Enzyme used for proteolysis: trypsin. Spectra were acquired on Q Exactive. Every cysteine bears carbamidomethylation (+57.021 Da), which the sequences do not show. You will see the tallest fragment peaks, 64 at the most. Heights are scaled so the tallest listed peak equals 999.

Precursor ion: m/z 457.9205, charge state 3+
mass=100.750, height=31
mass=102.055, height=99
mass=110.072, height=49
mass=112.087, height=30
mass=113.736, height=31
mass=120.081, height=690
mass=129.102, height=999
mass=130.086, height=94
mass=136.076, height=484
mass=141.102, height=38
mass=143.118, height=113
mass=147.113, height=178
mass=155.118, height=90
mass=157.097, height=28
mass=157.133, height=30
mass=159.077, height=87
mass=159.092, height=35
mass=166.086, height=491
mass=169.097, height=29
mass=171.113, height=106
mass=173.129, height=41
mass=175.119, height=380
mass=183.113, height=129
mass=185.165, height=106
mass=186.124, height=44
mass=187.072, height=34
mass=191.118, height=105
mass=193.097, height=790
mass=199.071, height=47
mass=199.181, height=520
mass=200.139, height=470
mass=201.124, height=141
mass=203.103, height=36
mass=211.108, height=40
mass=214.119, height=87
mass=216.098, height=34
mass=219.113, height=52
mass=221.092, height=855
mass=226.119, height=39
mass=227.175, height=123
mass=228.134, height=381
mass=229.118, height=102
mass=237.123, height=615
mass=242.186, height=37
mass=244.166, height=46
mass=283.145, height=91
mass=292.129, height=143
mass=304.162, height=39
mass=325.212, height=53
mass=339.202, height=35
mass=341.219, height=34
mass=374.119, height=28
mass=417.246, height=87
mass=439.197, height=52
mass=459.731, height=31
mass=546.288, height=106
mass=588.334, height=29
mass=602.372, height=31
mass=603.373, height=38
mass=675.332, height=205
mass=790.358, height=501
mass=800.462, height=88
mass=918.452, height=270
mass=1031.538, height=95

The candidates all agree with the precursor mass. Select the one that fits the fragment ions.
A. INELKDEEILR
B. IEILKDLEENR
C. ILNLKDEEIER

Option C. How many b and y ions does each candidate match? 2 for A, 1 for B and 11 for C.

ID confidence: confident
Matched peaks: imm E at 102.055, imm R-NH3 at 112.087, y1+ at 175.119, a2+ at 199.181, b2+ at 227.175, y2+ at 304.162, b3+ at 341.219, int. DEE at 374.119, y3+ at 417.246, y7++ at 459.731, y4+ at 546.288, y5+ at 675.332, y6+ at 790.358, y7+ at 918.452, y8+ at 1031.538